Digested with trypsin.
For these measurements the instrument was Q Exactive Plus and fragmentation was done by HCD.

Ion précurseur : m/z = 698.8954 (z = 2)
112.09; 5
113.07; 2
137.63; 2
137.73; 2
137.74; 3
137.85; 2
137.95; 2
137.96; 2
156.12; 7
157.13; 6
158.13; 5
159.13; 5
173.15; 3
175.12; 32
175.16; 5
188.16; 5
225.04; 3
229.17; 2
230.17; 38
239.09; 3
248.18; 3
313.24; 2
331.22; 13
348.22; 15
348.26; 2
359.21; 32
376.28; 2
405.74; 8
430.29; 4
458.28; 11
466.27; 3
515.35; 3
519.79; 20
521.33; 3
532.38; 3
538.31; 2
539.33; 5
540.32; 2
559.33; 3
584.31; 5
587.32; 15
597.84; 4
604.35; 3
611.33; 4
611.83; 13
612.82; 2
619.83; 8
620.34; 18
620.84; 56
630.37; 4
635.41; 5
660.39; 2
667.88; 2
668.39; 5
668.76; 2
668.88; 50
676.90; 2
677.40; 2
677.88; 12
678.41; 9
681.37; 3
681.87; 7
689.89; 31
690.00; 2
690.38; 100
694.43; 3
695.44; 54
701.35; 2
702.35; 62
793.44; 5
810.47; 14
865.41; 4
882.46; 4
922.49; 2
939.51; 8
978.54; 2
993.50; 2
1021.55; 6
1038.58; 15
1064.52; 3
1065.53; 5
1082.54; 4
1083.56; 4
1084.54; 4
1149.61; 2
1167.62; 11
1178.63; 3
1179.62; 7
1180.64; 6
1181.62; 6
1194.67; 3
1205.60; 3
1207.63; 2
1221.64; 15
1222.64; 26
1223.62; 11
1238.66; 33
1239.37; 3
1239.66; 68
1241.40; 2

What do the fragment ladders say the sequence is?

The precursor m/z of 698.8954 at charge 2+ translates to a neutral mass of 1395.776 Da.

The y ions, taken from the C-terminus, build up from water plus a proton (19.018):
y1 175.12: +156.10 = R
y2 532.38: +357.26 = K(+229.16)
y3 695.44: +163.06 = Y
y4 810.47: +115.03 = D
y5 939.51: +129.04 = E
y6 1038.58: +99.07 = V
The gap from the last y ion to the whole peptide (MH+) is 358.20, which corresponds to E with the terminal +229.16

b series (read from the N-terminus; start 1.007, a proton):
b1 359.21: +358.20 = E with the terminal +229.16
b2 458.28: +99.07 = V
b3 587.32: +129.04 = E
b4 702.35: +115.03 = D
b5 865.41: +163.06 = Y
Between the last b ion and the whole peptide (MH+ - H2O): 513.36 = a mass that would fit K(+229.16) + R

The matching sequence is [+229.1629]-EVEDYK[+229.1629]R, which has a calculated mass of 1395.776 Da.

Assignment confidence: very strong, 99%
Assigned peaks:
m/z 112.09: imm. R-NH3
m/z 175.12: y1
m/z 230.17: cleaved tag
m/z 331.22: a1
m/z 359.21: b1
m/z 405.74: y4++
m/z 430.29: a2
m/z 458.28: b2
m/z 515.35: y2-NH3
m/z 519.79: y6++
m/z 532.38: y2
m/z 559.33: a3
m/z 587.32: b3
m/z 678.41: y3-NH3
m/z 689.89: prec-H2O++
m/z 690.38: prec-NH3++
m/z 695.44: y3
m/z 702.35: b4
m/z 793.44: y4-NH3
m/z 810.47: y4
m/z 865.41: b5
m/z 922.49: y5-NH3
m/z 939.51: y5
m/z 1021.55: y6-NH3
m/z 1038.58: y6